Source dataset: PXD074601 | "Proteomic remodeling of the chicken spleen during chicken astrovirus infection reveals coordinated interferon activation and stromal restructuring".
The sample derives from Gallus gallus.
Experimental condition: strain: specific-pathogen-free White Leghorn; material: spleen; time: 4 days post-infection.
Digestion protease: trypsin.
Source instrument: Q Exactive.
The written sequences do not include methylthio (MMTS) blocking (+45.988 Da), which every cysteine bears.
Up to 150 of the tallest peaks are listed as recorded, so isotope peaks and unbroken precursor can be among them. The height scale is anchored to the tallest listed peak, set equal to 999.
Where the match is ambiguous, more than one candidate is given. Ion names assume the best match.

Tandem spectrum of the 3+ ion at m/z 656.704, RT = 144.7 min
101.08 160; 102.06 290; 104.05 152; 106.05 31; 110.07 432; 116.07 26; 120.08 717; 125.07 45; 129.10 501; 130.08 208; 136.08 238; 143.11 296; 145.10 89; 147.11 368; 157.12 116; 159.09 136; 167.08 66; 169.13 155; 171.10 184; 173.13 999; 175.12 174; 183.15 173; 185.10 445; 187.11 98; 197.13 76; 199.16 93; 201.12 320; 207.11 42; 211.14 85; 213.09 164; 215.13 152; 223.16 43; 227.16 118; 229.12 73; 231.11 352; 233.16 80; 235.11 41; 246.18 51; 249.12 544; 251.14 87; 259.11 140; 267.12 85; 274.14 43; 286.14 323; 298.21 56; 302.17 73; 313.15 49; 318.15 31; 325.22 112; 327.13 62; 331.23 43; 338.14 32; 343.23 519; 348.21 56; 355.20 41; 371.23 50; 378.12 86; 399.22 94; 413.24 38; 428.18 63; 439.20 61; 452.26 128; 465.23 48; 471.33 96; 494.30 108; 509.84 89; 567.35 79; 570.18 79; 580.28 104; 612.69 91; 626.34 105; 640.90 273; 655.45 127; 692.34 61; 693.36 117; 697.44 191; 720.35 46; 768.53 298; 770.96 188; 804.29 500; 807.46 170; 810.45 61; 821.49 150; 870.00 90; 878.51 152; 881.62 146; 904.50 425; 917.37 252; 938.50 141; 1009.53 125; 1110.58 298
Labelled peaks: 120.08 -> immonium F | 343.23 -> y3 | 129.10 -> y1-H2O | 110.07 -> immonium H | 147.11 -> y1 | 768.53 -> y7 | 697.44 -> y12++ | 770.96 -> y13++ | 878.51 -> y15++ | 821.49 -> y14++ | 881.62 -> y8 | 325.22 -> y3-H2O | 471.33 -> y4 | 870.00 -> y15-NH3++ | 509.84 -> y9++ | 567.35 -> y10++ | 428.18 -> b4 | 327.13 -> b3 | 298.21 -> internal LLA | 246.18 -> y2 | 313.15 -> internal PNT
Best candidate: DPNTFLFDHLLALKPVK, firm, 99%
Modifications: none | Molecular formula: C94H146N22O24 | Backbone bonds with an ion: 12 of 16 | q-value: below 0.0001 | Protein's organism: Gallus gallus | Residues the ladder does not order: D1-P2, L6-F7, L11-L13